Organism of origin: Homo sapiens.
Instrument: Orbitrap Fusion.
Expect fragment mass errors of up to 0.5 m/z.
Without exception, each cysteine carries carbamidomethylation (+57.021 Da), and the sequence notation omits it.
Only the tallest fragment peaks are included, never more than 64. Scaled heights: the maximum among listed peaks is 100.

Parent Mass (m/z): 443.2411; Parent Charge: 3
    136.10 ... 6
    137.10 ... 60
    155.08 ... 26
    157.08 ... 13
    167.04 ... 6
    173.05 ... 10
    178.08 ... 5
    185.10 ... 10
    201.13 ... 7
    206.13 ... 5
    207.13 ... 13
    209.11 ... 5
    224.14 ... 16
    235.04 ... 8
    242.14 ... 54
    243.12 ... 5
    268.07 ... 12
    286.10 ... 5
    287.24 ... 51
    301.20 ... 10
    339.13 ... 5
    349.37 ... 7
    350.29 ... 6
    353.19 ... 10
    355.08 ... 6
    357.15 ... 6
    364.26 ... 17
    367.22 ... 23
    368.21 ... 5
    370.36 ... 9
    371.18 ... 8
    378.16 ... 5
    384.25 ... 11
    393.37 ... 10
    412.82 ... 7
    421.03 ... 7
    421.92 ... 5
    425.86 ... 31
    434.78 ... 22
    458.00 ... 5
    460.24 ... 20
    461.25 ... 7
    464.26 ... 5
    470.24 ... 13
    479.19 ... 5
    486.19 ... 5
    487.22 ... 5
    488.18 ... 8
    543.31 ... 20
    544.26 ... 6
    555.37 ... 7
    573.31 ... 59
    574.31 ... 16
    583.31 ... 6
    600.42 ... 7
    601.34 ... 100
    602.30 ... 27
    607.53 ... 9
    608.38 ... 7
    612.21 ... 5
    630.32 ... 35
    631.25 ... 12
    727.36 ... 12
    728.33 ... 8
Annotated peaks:
m/z 155.08: y1
m/z 242.14: y2
m/z 371.18: y3
m/z 543.31: y5
m/z 630.32: y6
m/z 727.36: y7
m/z 364.26: y7 2+
m/z 201.13: b2
m/z 367.22: b3
m/z 464.26: b4
m/z 601.34: b5
m/z 301.20: b5 2+
m/z 393.37: b7 2+
m/z 137.10: y1-H2O
m/z 224.14: y2-H2O
m/z 353.19: y3-H2O
m/z 583.31: b5-H2O
m/z 384.25: b7-H2O 2+
m/z 434.78: b8-H2O 2+
m/z 470.24: b9-H2O 2+
m/z 173.05: a2
m/z 339.13: a3
m/z 573.31: a5
m/z 368.21: b3 isotope
m/z 544.26: y5 isotope
m/z 602.30: b5 isotope
m/z 631.25: y6 isotope
Top hit: ISR(+10)PHPSTAESK(+8)
Match confidence: almost certain, 99%
Runners-up: nothing close
Precursor error: +0.3 ppm
Share of listed intensity explained: 63%
Source protein: La-related protein 4 (LARP4, Q71RC2)
Location: 460-471
Organism: Homo sapiens
Order not shown by the fragments: I1-S2, T8-A9